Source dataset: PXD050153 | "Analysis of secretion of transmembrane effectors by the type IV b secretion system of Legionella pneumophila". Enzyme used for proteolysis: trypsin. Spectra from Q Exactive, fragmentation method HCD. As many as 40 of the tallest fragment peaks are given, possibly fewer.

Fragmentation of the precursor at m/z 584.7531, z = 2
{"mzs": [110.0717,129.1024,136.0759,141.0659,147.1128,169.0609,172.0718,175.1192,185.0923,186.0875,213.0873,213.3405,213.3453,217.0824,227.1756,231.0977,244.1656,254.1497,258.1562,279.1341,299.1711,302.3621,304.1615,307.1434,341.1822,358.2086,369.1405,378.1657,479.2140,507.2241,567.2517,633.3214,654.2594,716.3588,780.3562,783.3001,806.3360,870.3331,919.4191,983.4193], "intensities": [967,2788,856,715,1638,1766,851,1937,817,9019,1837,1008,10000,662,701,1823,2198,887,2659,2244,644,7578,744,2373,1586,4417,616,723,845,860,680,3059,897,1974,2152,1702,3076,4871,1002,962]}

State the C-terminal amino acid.
That is lysine (K).

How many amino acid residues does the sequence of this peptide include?
It contains 10 residues.

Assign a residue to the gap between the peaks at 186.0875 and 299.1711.
The spacing comes out at 113.0836. That corresponds to leucine or isoleucine (L/I), residue mass 113.0841.

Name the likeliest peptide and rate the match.
  ANLSEM[Oxidation]AEC[Carbamidomethyl]K (confidence 0.99)

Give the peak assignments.
  129.1024 y1-H2O
  147.1128 y1
  169.0609 b2-NH3
  186.0875 b2
  299.1711 b3
  307.1434 y2
  507.2241 y4
  654.2594 y5
  783.3001 y6
  806.3360 y7-CH4SO
  870.3331 y7
  919.4191 y8-CH4SO
  983.4193 y8

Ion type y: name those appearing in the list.
y1, y2, y4, y5, y6, y7 and y8.

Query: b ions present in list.
b2 and b3.